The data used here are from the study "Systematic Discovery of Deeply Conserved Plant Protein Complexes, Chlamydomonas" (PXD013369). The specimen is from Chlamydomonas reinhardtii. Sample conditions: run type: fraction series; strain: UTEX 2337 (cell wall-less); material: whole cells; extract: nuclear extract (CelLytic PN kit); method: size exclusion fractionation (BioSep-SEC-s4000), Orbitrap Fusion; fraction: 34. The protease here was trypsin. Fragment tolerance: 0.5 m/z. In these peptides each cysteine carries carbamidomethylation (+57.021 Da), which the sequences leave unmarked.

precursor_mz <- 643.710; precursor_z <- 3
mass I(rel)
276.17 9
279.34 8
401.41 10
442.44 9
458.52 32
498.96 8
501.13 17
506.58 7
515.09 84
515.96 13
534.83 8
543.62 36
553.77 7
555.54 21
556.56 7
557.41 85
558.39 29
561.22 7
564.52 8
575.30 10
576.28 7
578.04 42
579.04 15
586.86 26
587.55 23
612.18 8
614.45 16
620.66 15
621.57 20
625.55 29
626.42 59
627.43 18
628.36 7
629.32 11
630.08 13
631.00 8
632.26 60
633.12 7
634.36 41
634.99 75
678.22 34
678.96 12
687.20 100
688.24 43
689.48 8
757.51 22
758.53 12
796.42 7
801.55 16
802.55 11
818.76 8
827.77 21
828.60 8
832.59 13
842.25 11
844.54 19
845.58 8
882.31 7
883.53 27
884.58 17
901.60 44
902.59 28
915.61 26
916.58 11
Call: RLGVYVLNLGSLSPAITR
How sure: 90%
Chemical formula: C87H149N25O24; Theoretical neutral mass: 1928.1207 Da; Bonds covered: 8 of 17; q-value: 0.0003; Neutral mass: 1928.108 Da
Peaks accounted for:
* 276.17 = y_2
* 279.34 = y_5^2
* 401.41 = b_7^2
* 458.52 = b_8^2
* 515.09 = b_9^2
* 543.62 = b_10^2
* 557.41 = y_5
* 558.39 = y_5 iso1
* 578.04 = b_11-H2O^2
* 586.86 = b_11^2
* 621.57 = y_12^2
* 626.42 = y_6-H2O
* 687.20 = b_13^2
* 757.51 = y_7
* 758.53 = y_7 iso1
* 801.55 = b_7
* 827.77 = b_16^2
* 844.54 = y_8
* 845.58 = y_8 iso1
* 901.60 = y_9
* 902.59 = y_9 iso1
* 915.61 = b_8
* 916.58 = b_8 iso1